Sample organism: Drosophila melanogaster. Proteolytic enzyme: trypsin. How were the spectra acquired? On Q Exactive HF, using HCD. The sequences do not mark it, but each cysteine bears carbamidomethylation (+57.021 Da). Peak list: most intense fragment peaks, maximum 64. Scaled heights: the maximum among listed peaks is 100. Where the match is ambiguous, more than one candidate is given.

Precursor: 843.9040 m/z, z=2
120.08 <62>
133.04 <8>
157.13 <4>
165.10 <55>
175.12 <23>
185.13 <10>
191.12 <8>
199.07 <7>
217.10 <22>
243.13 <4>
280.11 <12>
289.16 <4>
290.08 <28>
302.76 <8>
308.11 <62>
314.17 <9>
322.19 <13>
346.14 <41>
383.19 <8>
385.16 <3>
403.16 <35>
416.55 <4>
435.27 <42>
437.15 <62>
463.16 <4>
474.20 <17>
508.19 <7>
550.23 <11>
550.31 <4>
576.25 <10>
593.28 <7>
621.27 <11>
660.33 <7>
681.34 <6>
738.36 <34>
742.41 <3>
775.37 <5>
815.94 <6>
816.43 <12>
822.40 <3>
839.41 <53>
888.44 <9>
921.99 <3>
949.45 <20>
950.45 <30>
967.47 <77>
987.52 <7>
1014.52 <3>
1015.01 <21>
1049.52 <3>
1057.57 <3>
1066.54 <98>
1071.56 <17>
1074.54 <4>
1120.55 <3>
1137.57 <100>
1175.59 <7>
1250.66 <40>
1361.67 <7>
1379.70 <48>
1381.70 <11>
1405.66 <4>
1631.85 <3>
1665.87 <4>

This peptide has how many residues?
14 residues long.

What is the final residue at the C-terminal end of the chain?
Arginine, i.e. R.

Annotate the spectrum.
{"y1 +R": 175.12, "y2 +F": 322.19, "y3 +I": 435.27, "y5 +MD": 681.34, "y6 +G": 738.36, "y7 +T": 839.41, "y8 +Q": 967.47, "y9 +V": 1066.54, "y10 +A": 1137.57, "y11 +L": 1250.66, "y12 +E": 1379.70, "b2 +FC": 308.11, "b3 +E": 437.15, "b4 +L": 550.23, "b5 +A": 621.27, "b8 +VQT": 949.45, "y8-17": 950.45, "y9-17": 1049.52, "y10-17": 1120.55, "a2": 280.11, "a5": 593.28, "internal LA-28": 157.13, "internal LA": 185.13, "internal EL": 243.13, "internal CE": 290.08, "internal ELA": 314.17, "internal CEL-18": 385.16, "internal CEL": 403.16, "internal CELA": 474.20, "immonium F": 120.08, "immonium C(cam)": 133.04}

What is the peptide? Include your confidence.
{"FCELAVQTGMDIFR": "99%"}

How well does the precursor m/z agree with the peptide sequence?
Referenced to the computed m/z of 843.9026, the error is +1.7 ppm.

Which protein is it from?
Pyruvate carboxylase (Pcb, Q0E9E2), residues 681 to 694 (not unique: other genes encoding it, 1).

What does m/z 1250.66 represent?
m/z 1250.66 is y11: the last 11 residues (LAVQTGMDIFR), charge 1+.